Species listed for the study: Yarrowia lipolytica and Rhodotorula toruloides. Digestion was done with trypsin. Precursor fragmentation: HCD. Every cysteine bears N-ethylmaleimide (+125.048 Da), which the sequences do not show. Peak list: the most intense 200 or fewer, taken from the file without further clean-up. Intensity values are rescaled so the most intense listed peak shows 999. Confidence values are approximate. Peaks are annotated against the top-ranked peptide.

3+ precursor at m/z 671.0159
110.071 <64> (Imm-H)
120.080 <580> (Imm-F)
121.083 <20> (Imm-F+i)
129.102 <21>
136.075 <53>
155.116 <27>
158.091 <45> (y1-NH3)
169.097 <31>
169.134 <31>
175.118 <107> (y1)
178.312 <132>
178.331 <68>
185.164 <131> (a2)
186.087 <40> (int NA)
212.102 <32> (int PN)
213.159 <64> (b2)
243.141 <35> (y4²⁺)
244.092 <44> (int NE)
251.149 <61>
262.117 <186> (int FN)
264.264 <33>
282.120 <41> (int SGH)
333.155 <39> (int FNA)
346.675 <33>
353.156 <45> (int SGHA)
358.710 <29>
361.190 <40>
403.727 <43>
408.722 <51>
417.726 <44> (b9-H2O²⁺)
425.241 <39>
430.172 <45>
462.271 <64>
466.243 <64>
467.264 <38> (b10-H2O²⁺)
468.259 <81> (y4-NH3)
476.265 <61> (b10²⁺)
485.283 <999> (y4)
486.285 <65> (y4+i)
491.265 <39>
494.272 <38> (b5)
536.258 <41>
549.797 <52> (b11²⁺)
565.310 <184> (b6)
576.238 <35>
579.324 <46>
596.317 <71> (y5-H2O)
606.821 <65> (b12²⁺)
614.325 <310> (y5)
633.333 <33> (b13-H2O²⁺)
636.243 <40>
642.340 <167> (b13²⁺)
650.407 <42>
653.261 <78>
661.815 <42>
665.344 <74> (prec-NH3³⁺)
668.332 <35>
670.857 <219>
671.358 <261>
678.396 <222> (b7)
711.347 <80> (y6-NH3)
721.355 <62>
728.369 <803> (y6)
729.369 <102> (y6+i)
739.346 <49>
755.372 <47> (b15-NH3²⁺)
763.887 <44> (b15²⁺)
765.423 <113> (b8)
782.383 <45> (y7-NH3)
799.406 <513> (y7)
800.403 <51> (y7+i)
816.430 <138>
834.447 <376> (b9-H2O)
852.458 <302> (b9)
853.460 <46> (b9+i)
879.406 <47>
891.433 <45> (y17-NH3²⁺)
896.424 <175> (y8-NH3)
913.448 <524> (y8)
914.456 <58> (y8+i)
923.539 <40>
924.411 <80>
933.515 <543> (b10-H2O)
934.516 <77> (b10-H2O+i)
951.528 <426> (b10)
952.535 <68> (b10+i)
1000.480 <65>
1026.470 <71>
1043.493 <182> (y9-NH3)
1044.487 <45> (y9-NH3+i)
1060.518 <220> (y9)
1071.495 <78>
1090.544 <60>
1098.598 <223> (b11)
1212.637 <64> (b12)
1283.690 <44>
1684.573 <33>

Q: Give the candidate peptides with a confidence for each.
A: VLSGHAISSVFNANEPNVR - very strong

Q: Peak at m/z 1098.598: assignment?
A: The peak at m/z 1098.598 comes from b11, that is, the first 11 residues (VLSGHAISSVF), charge 1+.